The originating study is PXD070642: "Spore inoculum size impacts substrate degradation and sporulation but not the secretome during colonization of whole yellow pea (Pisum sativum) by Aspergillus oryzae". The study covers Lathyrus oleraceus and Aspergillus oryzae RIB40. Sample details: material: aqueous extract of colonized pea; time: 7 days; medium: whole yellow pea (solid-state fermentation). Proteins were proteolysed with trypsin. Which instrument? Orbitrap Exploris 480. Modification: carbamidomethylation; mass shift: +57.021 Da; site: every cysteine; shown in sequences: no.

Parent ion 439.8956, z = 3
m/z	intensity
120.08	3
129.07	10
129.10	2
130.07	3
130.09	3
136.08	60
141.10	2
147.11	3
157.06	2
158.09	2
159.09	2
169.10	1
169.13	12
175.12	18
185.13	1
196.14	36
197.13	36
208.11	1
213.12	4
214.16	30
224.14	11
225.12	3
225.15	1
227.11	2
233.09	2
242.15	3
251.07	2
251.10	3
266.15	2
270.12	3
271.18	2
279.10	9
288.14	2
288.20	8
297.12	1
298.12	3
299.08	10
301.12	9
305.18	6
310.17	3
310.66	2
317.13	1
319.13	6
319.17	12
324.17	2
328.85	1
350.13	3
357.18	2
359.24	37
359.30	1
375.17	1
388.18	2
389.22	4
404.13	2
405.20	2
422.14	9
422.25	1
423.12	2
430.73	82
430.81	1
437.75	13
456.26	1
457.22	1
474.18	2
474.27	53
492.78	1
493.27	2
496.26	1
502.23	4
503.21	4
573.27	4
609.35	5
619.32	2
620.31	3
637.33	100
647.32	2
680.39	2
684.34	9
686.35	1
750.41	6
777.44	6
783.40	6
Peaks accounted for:
175.12  y1 +R
609.35  y5
305.18  y5^2+
680.39  y6 +A
777.44  y7 +P
389.22  y7^2+
437.75  y8^2+ +P
158.09  y1-17
492.78  y9-18^2+
493.27  y9-17^2+
298.12  b2-18
288.14  a2
159.09  immonium W
Peptide call: EWQPPAPHVTR
Posterior probability: 0.90
Alternatives: none in contention
Mods: none; Elemental formula: C60H88N18O16; Bonds covered: 5 of 10; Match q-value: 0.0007; Order taken from the database: E1-Q3, P7-T10